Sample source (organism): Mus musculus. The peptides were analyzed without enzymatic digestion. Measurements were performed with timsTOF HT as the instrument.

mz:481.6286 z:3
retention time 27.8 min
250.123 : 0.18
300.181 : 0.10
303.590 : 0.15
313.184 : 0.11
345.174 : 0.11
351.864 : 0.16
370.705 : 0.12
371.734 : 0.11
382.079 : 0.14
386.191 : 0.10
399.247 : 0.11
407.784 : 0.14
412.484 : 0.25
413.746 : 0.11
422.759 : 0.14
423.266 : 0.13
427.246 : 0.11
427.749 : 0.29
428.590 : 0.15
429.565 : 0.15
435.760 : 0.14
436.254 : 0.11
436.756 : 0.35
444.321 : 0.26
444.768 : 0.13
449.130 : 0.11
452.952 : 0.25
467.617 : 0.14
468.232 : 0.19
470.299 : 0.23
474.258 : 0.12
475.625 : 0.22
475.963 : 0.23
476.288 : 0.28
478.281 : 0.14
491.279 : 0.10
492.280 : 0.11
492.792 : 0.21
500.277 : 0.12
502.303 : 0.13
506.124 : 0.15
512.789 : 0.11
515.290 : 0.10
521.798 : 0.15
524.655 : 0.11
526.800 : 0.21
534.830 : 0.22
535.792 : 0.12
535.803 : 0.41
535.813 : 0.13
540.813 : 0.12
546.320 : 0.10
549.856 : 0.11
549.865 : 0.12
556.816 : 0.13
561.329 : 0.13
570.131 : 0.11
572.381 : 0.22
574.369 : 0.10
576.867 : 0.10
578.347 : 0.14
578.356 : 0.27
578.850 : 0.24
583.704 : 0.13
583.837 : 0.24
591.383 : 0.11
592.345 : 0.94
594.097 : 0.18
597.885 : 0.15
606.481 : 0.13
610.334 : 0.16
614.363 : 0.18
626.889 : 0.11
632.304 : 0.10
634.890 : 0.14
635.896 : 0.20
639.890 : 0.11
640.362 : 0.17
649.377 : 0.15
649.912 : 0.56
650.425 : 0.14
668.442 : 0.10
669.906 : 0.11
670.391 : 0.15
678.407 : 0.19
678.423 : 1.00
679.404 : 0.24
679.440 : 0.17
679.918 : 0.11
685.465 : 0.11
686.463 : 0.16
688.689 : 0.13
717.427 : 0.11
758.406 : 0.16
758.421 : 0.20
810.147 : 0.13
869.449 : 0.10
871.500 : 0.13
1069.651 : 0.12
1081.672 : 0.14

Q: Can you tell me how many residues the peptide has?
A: A total of 13 residues.

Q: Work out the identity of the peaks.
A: 444.321: y4, 572.381: y5, 685.465: y6, 549.856: y9^2, 649.912: y11^2, 678.423: y12^2, 345.174: b4, 758.421: b7, 871.500: b8, 436.254: b8^2, 500.277: b9^2, 535.803: b10^2, 592.345: b11^2, 668.442: y6-17, 1081.672: y9-17, 597.885: y10-17^2, 669.906: y12-17^2, 370.705: b7-18^2, 427.246: b8-18^2, 491.279: b9-18^2, 526.800: b10-18^2, 583.837: b11-17^2, 639.890: b12-18^2, 640.362: b12-17^2, 475.625: precursor-18^3, 475.963: precursor-18^3 iso1

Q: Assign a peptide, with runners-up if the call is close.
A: SGSLREKLQAILK
Reliability: 99%
Competing matches: none